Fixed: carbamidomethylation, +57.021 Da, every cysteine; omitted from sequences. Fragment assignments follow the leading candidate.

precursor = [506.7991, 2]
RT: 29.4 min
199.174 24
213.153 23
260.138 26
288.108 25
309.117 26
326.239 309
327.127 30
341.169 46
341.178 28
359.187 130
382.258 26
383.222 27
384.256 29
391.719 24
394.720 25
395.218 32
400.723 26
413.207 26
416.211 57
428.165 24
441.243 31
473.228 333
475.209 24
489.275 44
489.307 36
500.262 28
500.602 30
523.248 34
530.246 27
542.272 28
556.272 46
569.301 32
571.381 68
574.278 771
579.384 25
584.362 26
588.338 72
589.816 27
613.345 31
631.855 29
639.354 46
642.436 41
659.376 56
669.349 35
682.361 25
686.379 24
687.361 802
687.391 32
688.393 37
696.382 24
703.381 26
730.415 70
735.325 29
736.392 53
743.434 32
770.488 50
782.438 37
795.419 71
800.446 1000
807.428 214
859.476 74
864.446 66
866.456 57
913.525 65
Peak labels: 359.187 is y3, 416.211 is y4, 473.228 is y5, 574.278 is y6, 687.361 is y7, 800.446 is y8, 400.723 is y8(2+), 913.525 is y9, 213.153 is b2, 326.239 is b3, 341.178 is y3-18, 556.272 is y6-18, 669.349 is y7-18, 782.438 is y8-18, 391.719 is y8-18(2+), 579.384 is b6-18, 327.127 is int GGPD
Peptide: VLILTGGPDK (prob. 99%)
Molecular formula: C46H81N11O14 | Error: -12.6 ppm | Explained intensity: 66% | Bonds covered: 7 of 9 | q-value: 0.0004

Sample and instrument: Cleaved with trypsin.